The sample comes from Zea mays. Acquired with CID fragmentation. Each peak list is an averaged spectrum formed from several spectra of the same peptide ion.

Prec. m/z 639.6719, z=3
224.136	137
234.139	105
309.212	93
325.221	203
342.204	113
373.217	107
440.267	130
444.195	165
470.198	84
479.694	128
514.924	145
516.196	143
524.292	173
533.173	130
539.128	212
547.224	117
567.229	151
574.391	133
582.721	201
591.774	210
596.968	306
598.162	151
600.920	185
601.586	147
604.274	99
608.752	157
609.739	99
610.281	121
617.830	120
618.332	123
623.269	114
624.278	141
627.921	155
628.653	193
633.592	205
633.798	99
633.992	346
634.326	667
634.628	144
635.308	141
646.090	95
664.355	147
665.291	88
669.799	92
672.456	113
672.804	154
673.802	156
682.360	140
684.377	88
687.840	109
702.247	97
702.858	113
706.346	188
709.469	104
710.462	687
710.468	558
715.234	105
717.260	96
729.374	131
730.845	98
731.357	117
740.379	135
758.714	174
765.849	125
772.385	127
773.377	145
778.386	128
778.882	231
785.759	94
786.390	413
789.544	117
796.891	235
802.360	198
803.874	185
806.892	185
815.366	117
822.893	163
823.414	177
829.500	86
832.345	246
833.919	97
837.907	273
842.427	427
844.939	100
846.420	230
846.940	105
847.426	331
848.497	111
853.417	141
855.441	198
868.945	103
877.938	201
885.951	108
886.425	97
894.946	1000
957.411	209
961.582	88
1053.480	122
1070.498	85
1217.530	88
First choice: KPVDNEC(+57.02)NLHHLILSK (confidence 99%)
Elemental formula: C83H137N25O25S
Calculated monoisotopic mass: 1915.9938 Da
Share of listed intensity explained: 36%
Bonds covered: 11 of 15
Residues whose order the peaks leave open: D4-N5, C7-N8
Identified fragments: y2 234.139 | b3 325.221 | b8-H2O^2+ 470.198 | y15^3+ 596.968 | b10^2+ 604.274 | y10^2+ 617.830 | y10^2+ isotope 618.332 | parent-NH3^3+ 633.992 | parent-NH3^3+ isotope 634.326 | b11^2+ 672.804 | y11^2+ 682.360 | y6 710.462 | y12-NH3^2+ 730.845 | y12-NH3^2+ isotope 731.357 | y13^2+ 796.891 | y7-H2O 829.500 | b14-NH3^2+ 833.919 | y14-NH3^2+ 837.907 | b14^2+ 842.427 | y14^2+ 846.420 | b15^2+ 885.951 | y15-NH3^2+ 886.425 | y15^2+ 894.946 | b8 957.411 | b9-NH3 1053.480 | b9 1070.498